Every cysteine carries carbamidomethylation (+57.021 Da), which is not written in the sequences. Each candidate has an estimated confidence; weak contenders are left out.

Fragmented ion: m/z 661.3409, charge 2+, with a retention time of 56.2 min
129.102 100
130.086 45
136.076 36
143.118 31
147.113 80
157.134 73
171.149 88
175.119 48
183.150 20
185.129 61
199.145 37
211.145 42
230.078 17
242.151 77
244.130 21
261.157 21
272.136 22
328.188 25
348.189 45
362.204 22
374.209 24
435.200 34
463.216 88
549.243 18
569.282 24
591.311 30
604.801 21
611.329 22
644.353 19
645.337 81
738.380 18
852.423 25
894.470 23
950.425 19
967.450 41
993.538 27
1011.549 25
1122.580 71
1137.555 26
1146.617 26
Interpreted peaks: 147.113 y1 | 261.157 y2 | 348.189 y3 | 463.216 y4 | 591.311 y5 | 738.380 y6 | 852.423 y7 | 967.450 y8 | 1137.555 y10 | 569.282 y10(2+) | 604.801 y11(2+) | 185.129 b2 | 242.151 b3 | 129.102 y1-H2O | 130.086 y1-NH3 | 244.130 y2-NH3 | 950.425 y8-NH3 | 157.134 a2 | 230.078 DN internal
First choice: LAGLDNFKN[Deamidated]SNK
Chance of being right: 98%
Mods: deamidation on N9 | Theoretical neutral mass: 1320.6674 Da | Explained intensity: 53% | Organism: Fusobacterium nucleatum | Observed mass: 1320.667 Da | Order not shown by the fragments: none

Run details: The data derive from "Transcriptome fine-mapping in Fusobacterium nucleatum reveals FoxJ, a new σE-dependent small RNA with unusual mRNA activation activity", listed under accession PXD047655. This sample is of Fusobacterium nucleatum subsp. nucleatum ATCC 23726 origin. Conditions of this sample: strain: ATCC 23726; material: cells; genome: NZ_CP028109.1. Digestion enzyme: trypsin. Spectra were acquired by HCD fragmentation; the instrument was Orbitrap Fusion.